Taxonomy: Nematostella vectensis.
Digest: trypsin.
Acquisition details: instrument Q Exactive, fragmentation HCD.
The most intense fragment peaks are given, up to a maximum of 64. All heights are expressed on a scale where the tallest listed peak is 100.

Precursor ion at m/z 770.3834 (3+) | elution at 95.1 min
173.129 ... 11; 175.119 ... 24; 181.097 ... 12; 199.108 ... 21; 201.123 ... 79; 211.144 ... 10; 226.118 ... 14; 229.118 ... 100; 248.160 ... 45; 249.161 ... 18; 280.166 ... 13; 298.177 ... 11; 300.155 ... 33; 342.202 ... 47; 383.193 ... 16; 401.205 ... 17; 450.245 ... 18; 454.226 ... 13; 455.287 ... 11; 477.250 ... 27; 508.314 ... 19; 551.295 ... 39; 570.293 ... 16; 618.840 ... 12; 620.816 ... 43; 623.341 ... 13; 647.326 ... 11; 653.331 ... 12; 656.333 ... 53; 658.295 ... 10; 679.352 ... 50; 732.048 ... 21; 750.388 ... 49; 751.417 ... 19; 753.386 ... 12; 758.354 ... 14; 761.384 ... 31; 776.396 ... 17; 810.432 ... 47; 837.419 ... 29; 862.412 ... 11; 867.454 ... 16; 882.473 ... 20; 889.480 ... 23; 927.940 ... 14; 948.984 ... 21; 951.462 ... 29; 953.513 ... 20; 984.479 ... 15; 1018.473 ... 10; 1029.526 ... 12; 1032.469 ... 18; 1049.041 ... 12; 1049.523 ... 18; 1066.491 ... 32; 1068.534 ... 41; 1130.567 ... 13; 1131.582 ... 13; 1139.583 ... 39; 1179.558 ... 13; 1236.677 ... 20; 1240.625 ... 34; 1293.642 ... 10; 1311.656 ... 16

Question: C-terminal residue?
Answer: It is arginine (R).

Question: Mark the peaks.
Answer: {"175.119": "y1", "450.245": "y3", "551.295": "y4", "679.352": "y5", "750.388": "y6", "837.419": "y7", "951.462": "y8", "1066.491": "y9", "862.412": "y15^2", "927.940": "y16^2", "984.479": "y17^2", "229.118": "b2", "342.202": "b3", "455.287": "b4", "1029.526": "b9", "1130.567": "b10", "882.473": "b8-H2O", "201.123": "a2"}

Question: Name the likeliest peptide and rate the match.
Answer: IDILMDKAETLDNSAQTFQR (prob. 0.99)

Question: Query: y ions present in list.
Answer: y1, y3, y4, y5, y6, y7, y8, y9, y15, y16 and y17.

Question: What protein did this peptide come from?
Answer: Vesicle-associated membrane protein 7 (NEMVEDRAFT_v1g183227, A7RXX6), residues 157 to 176.

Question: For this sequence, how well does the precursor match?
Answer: The m/z should be 770.3862 in theory, so the error is -3.7 ppm.

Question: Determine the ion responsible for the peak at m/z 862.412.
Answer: The signal at m/z 862.412 is annotated y15^2: the last 15 residues (DKAETLDNSAQTFQR), charge 2+.